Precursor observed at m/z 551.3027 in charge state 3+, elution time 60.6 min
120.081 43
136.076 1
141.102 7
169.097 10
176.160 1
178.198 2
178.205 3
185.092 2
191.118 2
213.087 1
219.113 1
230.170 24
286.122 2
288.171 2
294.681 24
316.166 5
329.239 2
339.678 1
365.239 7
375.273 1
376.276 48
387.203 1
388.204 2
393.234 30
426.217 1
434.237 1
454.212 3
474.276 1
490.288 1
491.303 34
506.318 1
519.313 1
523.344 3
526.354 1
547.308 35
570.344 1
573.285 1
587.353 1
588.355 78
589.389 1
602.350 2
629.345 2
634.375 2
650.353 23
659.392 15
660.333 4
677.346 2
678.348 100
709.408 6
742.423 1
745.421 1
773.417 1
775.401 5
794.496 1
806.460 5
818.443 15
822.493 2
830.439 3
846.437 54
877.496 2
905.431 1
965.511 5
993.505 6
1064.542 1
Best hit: [TMT6plex]-YPGMPAFAPDK[TMT6plex] (99%)
Modifications: a TMT 6/10/11-plex tag on the N-terminus and a TMT 6/10/11-plex tag on K11; Calculated monoisotopic mass: 1650.8845 Da; Error: +1.0 ppm; Bond coverage: 10 of 10; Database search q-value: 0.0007; Protein match: Serum paraoxonase/lactonase 3 (Pon3, Q62087); Location: 71-81; Protein's organism: Mus musculus; Precursor neutral mass: 1650.886 Da
Peak assignments: 376.28 is y1, 491.30 is y2, 588.36 is y3, 294.68 is y3²⁺, 659.39 is y4, 806.46 is y5, 877.50 is y6, 393.23 is b1, 490.29 is b2, 547.31 is b3, 678.35 is b4, 775.40 is b5, 846.44 is b6, 993.51 is b7, 1064.54 is b8, 474.28 is y2-NH3, 570.34 is y3-H2O, 660.33 is b4-H2O, 365.24 is a1, 519.31 is a3, 650.35 is a4, 818.44 is a6, 965.51 is a7, 141.10 is internal PA-CO, 169.10 is internal PA, 185.09 is internal PD-CO, 191.12 is internal AF-CO, 213.09 is internal PD, 219.11 is internal AF, 286.12 is internal PGM, 316.17 is internal PAF, 387.20 is internal PAFA, 454.21 is internal PGMPA, 120.08 is Imm-F, 136.08 is Imm-Y, 230.17 is whole tag

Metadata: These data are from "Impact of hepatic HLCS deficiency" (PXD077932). Organism(s): Mus musculus. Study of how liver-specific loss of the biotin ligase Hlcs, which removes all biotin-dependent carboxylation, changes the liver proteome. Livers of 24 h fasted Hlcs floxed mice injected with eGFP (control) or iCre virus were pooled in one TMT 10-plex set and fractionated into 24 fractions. Sample details: run type: fraction series; material: liver; genotype: Hlcs floxed; time: 24 h fasted; tmt mix: eGFP-injected control and iCre-injected Hlcs liver knockout; fraction: 9. enzyme=trypsin. MS/MS on Orbitrap Fusion Lumos, fragmentation by HCD.